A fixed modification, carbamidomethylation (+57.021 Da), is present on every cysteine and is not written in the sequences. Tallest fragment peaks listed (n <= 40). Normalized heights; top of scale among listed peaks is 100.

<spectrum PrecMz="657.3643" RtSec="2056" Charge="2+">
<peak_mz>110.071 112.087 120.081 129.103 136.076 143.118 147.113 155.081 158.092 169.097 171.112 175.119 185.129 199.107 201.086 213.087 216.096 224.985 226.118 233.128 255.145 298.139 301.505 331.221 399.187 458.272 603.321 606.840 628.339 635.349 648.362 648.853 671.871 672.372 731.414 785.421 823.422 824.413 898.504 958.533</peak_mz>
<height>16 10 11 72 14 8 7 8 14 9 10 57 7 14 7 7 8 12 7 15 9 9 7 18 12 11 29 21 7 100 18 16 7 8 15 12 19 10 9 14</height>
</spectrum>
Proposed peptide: TPAEISAALERR - 0.90
PTMs: none; Monoisotopic mass: 1312.7099 Da; Explained intensity: 35%; Backbone bonds with an ion: 5 of 11; Residues the ladder does not order: A3-E4, I5-E10
Identified fragments: 112.087 (imm(R-NH3)) | 158.092 (y1-NH3) | 171.112 (a2) | 175.119 (y1) | 199.107 (b2) | 298.139 (PAE internal) | 331.221 (y2) | 399.187 (b4) | 458.272 (y8++) | 606.840 (y11++) | 648.362 (parent-H2O++) | 648.853 (parent-NH3++) | 785.421 (y7-NH3) | 898.504 (y8-NH3)

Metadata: Biological source: Streptomyces peucetius subsp. caesius. Peptides were generated by digestion with trypsin. Precursors were fragmented using HCD; instrument: Q Exactive HF.